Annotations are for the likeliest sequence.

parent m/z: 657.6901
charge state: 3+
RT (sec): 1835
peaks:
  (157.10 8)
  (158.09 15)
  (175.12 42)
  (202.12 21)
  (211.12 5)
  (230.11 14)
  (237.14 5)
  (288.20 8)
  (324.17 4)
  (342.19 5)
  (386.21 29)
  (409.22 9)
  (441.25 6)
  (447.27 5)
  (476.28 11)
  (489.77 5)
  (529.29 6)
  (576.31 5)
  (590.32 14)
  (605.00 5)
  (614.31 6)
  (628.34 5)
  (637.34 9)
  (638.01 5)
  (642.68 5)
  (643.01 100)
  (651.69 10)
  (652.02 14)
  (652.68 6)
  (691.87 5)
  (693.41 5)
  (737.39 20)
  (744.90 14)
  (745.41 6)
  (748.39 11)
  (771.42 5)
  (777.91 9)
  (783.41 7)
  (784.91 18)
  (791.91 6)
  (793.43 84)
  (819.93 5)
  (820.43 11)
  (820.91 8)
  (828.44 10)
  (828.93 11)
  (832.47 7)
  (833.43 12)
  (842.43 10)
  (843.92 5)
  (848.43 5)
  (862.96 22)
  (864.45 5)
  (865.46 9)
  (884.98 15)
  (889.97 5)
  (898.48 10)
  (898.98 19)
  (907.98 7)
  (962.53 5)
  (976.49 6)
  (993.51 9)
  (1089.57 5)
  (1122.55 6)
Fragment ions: [(175.12, "y(1)"), (288.20, "y(2)"), (476.28, "y(4)"), (590.32, "y(5)"), (737.39, "y(6)"), (865.46, "y(7)"), (993.51, "y(8)"), (1122.55, "y(9)"), (744.90, "y(12)^2+"), (793.43, "y(13)^2+"), (529.29, "y(13)^3+"), (605.00, "y(15)^3+"), (230.11, "b(2)"), (386.21, "b(3)"), (693.41, "b(6)"), (489.77, "b(8)^2+"), (748.39, "b(12)^2+"), (791.91, "b(13)^2+"), (842.43, "b(14)^2+"), (898.98, "b(15)^2+"), (158.09, "y(1)-17"), (848.43, "y(7)-17"), (976.49, "y(8)-17"), (784.91, "y(13)-17^2+"), (862.96, "y(14)-17^2+"), (898.48, "y(15)-17^2+"), (832.47, "b(7)-17"), (1089.57, "b(9)-17"), (833.43, "b(14)-18^2+"), (889.97, "b(15)-18^2+"), (202.12, "a(2)"), (651.69, "precursor-18^3+"), (652.02, "precursor-17^3+")]
Best candidate: (+57.02)-TARPPLREQQFNSTIR, 0.70 or another sequence or form, 0.30
Neutral mass: 1970.048 Da

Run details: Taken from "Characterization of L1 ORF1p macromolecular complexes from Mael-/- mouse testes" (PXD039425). The sample originates from Mus musculus. Conditions of this sample: strain: C57BL/6; material: testis extract; genotype: Mael knockout; time: 3 months of age; treatment: anti-ORF1p immunoprecipitation; extract: 300 mM KCl wash; rnase treatment: none. Protease: trypsin. Spectra were acquired by HCD fragmentation; the instrument was Q Exactive.